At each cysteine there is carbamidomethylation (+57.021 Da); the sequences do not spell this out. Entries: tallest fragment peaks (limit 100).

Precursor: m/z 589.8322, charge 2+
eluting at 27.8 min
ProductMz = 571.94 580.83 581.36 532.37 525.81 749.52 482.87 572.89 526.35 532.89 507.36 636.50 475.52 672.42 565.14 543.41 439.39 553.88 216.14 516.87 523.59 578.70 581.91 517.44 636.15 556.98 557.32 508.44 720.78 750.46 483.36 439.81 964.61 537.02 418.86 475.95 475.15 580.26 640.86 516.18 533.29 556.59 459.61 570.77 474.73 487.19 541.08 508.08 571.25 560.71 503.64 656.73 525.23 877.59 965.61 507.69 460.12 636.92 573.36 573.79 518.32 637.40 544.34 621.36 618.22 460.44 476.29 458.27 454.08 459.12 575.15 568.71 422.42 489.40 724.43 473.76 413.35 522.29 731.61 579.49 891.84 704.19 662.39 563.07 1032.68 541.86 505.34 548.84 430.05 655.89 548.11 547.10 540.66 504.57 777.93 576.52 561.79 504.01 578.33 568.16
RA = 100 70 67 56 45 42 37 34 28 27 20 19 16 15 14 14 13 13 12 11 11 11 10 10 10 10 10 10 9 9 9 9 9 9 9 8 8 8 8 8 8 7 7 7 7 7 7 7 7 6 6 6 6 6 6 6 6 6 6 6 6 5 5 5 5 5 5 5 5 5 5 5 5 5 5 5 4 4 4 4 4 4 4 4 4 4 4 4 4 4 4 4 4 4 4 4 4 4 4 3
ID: DVSKLEGFRK (99%)
Modified residues: none | Formula: C52H87N15O16 | Monoisotopic mass: 1177.6455 Da | Precursor mass error: +3.7 ppm | Neutral mass: 1177.650 Da | Residues whose order the peaks leave open: G7-R9
Fragment matches:
mz,ion
507.36,y4
636.50,y5
749.52,y6
877.59,y7
439.39,y7^2+
964.61,y8
482.87,y8^2+
532.37,y9^2+
543.41,b5
672.42,b6
1032.68,b9
516.87,b9^2+
489.40,y4-H2O
413.35,b4-NH3
526.35,b5-NH3
580.83,precursor-H2O^2+
544.34,b5 isotope
750.46,y6 isotope
965.61,y8 isotope

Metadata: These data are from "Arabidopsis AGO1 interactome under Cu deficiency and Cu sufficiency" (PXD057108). Sample species: Arabidopsis thaliana. Recorded for this sample: strain: Col-0; material: seedlings; time: 12 days growth; extract: Strep-Tactin affinity purification of TST-AGO1 complexes. Protease for the digest: trypsin. The instrument in this experiment was Orbitrap Fusion; ions were fragmented by CID. Fragment masses are of low resolution, good to about 0.5 m/z.